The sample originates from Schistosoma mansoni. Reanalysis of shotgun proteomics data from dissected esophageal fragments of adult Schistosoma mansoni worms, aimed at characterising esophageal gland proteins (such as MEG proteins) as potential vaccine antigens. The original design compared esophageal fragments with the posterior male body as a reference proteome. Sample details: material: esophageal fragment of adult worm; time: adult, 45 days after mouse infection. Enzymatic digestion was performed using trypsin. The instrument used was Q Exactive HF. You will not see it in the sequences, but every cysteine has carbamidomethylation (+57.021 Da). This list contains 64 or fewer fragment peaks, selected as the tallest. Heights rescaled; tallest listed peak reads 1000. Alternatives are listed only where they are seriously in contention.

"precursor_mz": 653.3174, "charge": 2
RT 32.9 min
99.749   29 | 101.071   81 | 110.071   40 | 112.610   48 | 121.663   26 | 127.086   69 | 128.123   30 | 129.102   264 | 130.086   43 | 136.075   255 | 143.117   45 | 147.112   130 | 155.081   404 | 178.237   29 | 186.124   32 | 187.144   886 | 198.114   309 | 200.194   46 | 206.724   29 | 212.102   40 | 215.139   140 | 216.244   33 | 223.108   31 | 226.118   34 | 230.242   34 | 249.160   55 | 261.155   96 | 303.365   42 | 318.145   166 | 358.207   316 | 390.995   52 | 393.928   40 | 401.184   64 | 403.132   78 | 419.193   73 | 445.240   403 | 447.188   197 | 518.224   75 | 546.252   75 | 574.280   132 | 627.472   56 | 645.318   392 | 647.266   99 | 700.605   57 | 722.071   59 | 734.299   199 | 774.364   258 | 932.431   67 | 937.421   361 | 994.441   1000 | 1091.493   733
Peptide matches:
- TLPGYEAESPNK	secure
Molecular formula: C57H88N14O21; Calculated mass: 1304.6248 Da; Precursor mass error: -3.5 ppm; Cleavages seen: 10 of 11; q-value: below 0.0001; Protein: Putative nucleobindin (A0A3Q0KNY1); Measured neutral mass: 1304.620 Da; Order taken from the database: T1-L2
Annotated peaks:
99.749   29 "unassigned" | 101.071   81 "unassigned" | 110.071   40 "unassigned" | 112.610   48 "unassigned" | 121.663   26 "unassigned" | 127.086   69 "PG-CO internal" | 128.123   30 "unassigned" | 129.102   264 "y1-H2O" | 130.086   43 "y1-NH3" | 136.075   255 "Y immonium" | 143.117   45 "unassigned" | 147.112   130 "y1" | 155.081   404 "PG internal" | 178.237   29 "unassigned" | 186.124   32 "unassigned" | 187.144   886 "a2" | 198.114   309 "unassigned" | 200.194   46 "unassigned" | 206.724   29 "unassigned" | 212.102   40 "PN internal" | 215.139   140 "b2" | 216.244   33 "unassigned" | 223.108   31 "unassigned" | 226.118   34 "unassigned" | 230.242   34 "unassigned" | 249.160   55 "unassigned" | 261.155   96 "y2" | 303.365   42 "unassigned" | 318.145   166 "PGY internal" | 358.207   316 "y3" | 390.995   52 "unassigned" | 393.928   40 "unassigned" | 401.184   64 "unassigned" | 403.132   78 "unassigned" | 419.193   73 "unassigned" | 445.240   403 "y4" | 447.188   197 "PGYE internal" | 518.224   75 "PGYEA internal" | 546.252   75 "y10++" | 574.280   132 "y5" | 627.472   56 "unassigned" | 645.318   392 "y6" | 647.266   99 "PGYEAE internal" | 700.605   57 "unassigned" | 722.071   59 "unassigned" | 734.299   199 "unassigned" | 774.364   258 "y7" | 932.431   67 "unassigned" | 937.421   361 "y8" | 994.441   1000 "y9" | 1091.493   733 "y10"